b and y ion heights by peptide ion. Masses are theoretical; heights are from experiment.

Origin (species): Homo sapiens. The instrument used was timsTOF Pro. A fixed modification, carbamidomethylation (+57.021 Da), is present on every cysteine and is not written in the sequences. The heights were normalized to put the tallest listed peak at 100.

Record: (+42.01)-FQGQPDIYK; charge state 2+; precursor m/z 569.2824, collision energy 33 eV
310.176,88 [y2]
423.260,100 [y3]
538.287,69 [y4]
600.278,75 [b5]
715.305,60 [b6]
828.389,95 [b7]
991.452,72 [b8]

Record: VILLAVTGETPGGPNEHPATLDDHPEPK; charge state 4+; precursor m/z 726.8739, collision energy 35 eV
326.244,52 [b3]
470.261,66 [y4]
510.365,55 [b5]
722.347,35 [y6]
848.900,54 [y15²⁺]
954.448,100 [y18²⁺]
1098.004,77 [y21²⁺]
1219.595,59 [y11]
1346.664,24 [y26²⁺]

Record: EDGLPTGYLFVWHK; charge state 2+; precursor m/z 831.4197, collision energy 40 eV
302.098,89 [b3]
415.182,47 [b4]
470.251,36 [y3]
512.235,63 [b5]
569.319,39 [y4]
613.283,33 [b6]
716.388,45 [y5]
829.472,68 [y6]
833.368,59 [b8]
946.452,16 [b9]
992.535,28 [y7]
1049.557,44 [y8]
1150.604,80 [y9]
1247.657,100 [y10]

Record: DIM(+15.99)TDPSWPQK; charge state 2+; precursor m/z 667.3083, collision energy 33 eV
372.224,75 [y3]
376.154,42 [b3]
477.201,61 [b4]
558.303,46 [y4]
592.228,33 [b5]
645.336,17 [y5]
742.388,100 [y6]
776.313,60 [b7]
857.415,26 [y7]
958.463,38 [y8]
1105.498,26 [y9]
1218.582,5 [y10]

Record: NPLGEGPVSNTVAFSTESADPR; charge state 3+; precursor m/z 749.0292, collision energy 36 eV
272.172,71 [y2]
382.208,38 [b4]
545.268,58 [y5]
568.273,88 [b6]
697.831,68 [y13²⁺]
741.347,79 [y14²⁺]
764.394,57 [b8]
775.358,90 [y7]
851.426,38 [b9]
862.390,82 [y8]
965.469,48 [b10]
1009.458,65 [y9]
1066.516,100 [b11]
1080.496,19 [y10]
1179.564,47 [y11]
1236.622,65 [b13]
1470.722,30 [b15]

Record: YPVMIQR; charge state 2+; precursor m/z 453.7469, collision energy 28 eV
303.178,59 [y2]
416.262,48 [y3]
547.302,100 [y4]
646.370,72 [y5]
743.423,66 [y6]

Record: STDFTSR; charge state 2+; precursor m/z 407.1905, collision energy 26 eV
262.151,54 [y2]
363.199,48 [y3]
510.267,98 [y4]
625.294,100 [y5]
726.342,29 [y6]

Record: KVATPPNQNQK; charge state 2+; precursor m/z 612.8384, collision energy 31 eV
400.255,74 [b4]
708.404,50 [b7]
728.369,45 [y6]
825.421,100 [y7]
926.469,38 [y8]
997.506,58 [y9]
1096.575,56 [y10]

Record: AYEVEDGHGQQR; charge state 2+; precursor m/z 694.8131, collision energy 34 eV
364.150,39 [b3]
488.258,100 [y4]
682.338,90 [y6]
764.310,68 [b7]
797.365,49 [y7]
901.369,33 [b8]
926.407,64 [y8]
1025.476,59 [y9]
1154.518,34 [y10]

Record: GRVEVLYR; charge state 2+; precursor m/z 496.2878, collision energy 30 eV
442.241,67 [b4]
451.266,41 [y3]
541.309,30 [b5]
550.335,32 [y4]
654.393,67 [b6]
679.377,47 [y5]
778.446,100 [y6]
817.457,24 [b7]

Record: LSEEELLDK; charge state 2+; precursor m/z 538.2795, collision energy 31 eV
262.140,39 [y2]
375.224,43 [y3]
488.308,50 [y4]
617.350,51 [y5]
746.393,48 [y6]
875.436,100 [y7]

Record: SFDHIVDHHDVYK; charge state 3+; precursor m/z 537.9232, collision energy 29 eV
310.176,72 [y2]
331.169,79 [y5²⁺]
399.698,89 [y6²⁺]
524.271,34 [y4]
600.278,32 [b5]
602.263,100 [b10²⁺]
651.797,58 [b11²⁺]
661.330,66 [y5]
689.331,70 [y11²⁺]
699.346,6 [b6]
814.373,76 [b7]
913.416,56 [y7]
951.432,31 [b8]
1012.485,66 [y8]

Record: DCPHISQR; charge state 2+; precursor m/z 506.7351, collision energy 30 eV
276.065,34 [b2]
303.178,20 [y2]
390.210,61 [y3]
503.294,58 [y4]
510.177,34 [b4]
640.353,56 [y5]
737.405,100 [y6]

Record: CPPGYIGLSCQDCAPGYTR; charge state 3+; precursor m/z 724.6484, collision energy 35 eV
355.143,30 [b3]
496.251,33 [y4]
534.232,24 [y9²⁺]
575.228,35 [b5]
593.304,39 [y5]
614.248,49 [y10²⁺]
664.341,53 [y6]
688.312,39 [b6]
745.334,45 [b7]
824.372,36 [y7]
858.418,15 [b8]
939.399,73 [y8]
945.450,32 [b9]
957.927,100 [y17²⁺]
1067.458,11 [y9]
1105.480,24 [b10]
1227.488,10 [y10]
1314.520,25 [y11]